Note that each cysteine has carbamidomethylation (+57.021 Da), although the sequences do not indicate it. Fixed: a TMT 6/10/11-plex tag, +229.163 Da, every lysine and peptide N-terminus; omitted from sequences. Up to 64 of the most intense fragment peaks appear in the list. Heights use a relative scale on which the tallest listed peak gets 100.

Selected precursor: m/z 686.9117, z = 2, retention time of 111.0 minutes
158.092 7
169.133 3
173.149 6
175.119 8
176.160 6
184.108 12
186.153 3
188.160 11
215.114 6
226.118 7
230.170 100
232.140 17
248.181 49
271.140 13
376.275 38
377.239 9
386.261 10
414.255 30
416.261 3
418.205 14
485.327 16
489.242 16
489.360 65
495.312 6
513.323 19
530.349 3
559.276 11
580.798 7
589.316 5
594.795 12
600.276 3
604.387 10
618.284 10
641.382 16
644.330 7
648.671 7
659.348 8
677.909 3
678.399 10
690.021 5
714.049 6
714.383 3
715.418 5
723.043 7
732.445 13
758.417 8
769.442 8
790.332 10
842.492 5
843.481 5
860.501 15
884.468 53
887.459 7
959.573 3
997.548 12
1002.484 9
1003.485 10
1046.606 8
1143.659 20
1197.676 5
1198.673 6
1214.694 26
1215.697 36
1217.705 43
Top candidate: PSVQQDIK (0.99)
Precursor mass error: -2.8 ppm
Matched intensity: 49%
Bond coverage: 7 of 7
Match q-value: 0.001
Protein's organism: Homo sapiens
Termini: one end was not made by the enzyme
Residues whose order the peaks leave open: none
Ion assignments:
* 230.170 = cleaved tag
* 376.275 = y1
* 386.261 = a2
* 414.255 = b2
* 485.327 = a3
* 489.360 = y2
* 495.312 = b3-H2O
* 513.323 = b3
* 604.387 = y3
* 641.382 = b4
* 677.909 = prec-H2O++
* 678.399 = prec-NH3++
* 715.418 = y4-NH3
* 732.445 = y4
* 769.442 = b5
* 842.492 = y5-H2O
* 843.481 = y5-NH3
* 860.501 = y5
* 884.468 = b6
* 959.573 = y6
* 997.548 = b7
* 1046.606 = y7

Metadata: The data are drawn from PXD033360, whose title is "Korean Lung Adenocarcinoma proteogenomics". The sample analysed here came from Homo sapiens. Conditions of this sample: material: lung tissue; clinical group: never-smoker lung adenocarcinoma without EGFR or ALK alteration; extract: tryptic peptides, high-pH reversed-phase fraction, global proteome; fraction: 16. The proteins were cleaved with trypsin. For these measurements the instrument was Q Exactive and fragmentation was done by HCD.